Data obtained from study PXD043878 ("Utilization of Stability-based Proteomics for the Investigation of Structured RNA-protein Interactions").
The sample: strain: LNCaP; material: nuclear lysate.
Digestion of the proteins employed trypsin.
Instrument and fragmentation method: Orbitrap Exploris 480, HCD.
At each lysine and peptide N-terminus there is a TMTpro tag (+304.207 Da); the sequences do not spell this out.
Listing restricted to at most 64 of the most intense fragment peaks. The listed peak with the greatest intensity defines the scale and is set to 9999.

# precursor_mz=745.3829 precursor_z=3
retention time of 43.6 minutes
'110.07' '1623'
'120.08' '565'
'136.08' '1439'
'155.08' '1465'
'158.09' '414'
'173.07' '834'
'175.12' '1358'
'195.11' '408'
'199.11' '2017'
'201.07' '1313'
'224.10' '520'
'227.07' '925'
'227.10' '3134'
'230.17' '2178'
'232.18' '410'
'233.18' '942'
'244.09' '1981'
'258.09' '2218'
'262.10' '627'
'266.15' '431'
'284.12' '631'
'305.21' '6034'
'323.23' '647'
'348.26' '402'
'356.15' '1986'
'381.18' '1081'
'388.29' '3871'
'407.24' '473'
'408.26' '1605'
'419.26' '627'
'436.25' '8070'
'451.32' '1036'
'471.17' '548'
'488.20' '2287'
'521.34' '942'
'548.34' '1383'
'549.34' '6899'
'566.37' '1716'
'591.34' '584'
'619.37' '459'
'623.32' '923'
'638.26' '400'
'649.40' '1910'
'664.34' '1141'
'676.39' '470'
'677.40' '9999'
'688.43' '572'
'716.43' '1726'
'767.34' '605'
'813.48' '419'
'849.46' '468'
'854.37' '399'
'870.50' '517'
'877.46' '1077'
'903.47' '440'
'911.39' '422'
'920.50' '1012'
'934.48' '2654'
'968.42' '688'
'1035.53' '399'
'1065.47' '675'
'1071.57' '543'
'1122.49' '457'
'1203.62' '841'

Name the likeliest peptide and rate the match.
MLQPCGPPADKPEEN
Conf.: secure, 99%

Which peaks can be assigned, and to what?
y2: 262.10
y4: 488.20
y5: 920.50
y6: 1035.53
y8: 1203.62
b1: 436.25
b2: 549.34
b3: 677.40
b5: 877.46
b6: 934.48
y2-H2O: 244.09
y4-NH3: 471.17
y5-NH3: 903.47
a1: 408.26
a2: 521.34
a3: 649.40
a5: 849.46
int. GP: 155.08
int. PC-CO: 173.07
int. PP: 195.11
int. PE-CO: 199.11
int. PC: 201.07
int. PE: 227.10
int. PCG: 258.09
int. PPA: 266.15
int. PAD: 284.12
int. PEE: 356.15
int. PPAD: 381.18
int. DK: 548.34
int. ADK: 619.37
int. PADK: 716.43
int. PPADK: 813.48
intact tag: 305.21